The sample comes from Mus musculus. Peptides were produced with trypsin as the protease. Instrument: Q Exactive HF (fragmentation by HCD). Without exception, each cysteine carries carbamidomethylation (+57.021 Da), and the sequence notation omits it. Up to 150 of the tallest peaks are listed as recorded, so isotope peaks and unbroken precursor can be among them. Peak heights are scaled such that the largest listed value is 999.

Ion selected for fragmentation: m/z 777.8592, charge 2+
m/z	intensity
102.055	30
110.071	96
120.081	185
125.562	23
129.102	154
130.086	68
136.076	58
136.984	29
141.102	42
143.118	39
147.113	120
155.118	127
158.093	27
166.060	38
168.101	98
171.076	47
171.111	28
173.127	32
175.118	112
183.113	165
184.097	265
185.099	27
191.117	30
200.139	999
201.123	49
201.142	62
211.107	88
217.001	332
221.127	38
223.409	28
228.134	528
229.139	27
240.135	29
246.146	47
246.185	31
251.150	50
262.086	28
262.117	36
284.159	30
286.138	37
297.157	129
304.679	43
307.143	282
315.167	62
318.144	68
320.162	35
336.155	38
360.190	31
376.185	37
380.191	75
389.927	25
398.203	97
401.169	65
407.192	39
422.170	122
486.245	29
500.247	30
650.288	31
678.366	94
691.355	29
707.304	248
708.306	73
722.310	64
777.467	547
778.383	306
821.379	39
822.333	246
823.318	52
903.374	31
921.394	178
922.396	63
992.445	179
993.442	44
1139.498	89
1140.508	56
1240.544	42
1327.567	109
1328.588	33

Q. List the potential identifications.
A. NLSTFAVDGK(succ)DCK
Confidence: 0.99
Alternatives: none in contention

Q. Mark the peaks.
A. y1 (147.11), y2 (307.14), y3 (422.17), y4 (650.29), y5 (707.30), y6 (822.33), y7 (921.39), y8 (992.45), y9 (1139.50), y10 (1240.54), y11 (1327.57), b2 (228.13), b3 (315.17), y1-H2O (129.10), y1-NH3 (130.09), y7-H2O (903.37), b2-NH3 (211.11), b3-H2O (297.16), b4-H2O (398.20), a2 (200.14), internal AV-CO (143.12), internal AV (171.11), internal LS-CO (173.13), internal LS-H2O (183.11), internal LS (201.12), internal GK(succ) (286.14), internal STF-H2O (318.14), internal TFA (320.16), internal STF (336.16), internal DGK(succ) (401.17), internal STFA (407.19), immonium F (120.08), a2 13C (201.14), b2 13C (229.14), y5 13C (708.31), y7 13C (922.40), y8 13C (993.44), y9 13C (1140.51)

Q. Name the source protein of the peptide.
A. Glutamine amidotransferase-like class 1 domain-containing protein 3, mitochondrial (Gatd3, Q9D172), residues 140 to 152.

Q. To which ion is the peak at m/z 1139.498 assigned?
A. The identity of the m/z 1139.498 peak is y9: the last 9 residues (FAVDGKDCK), charge 1+.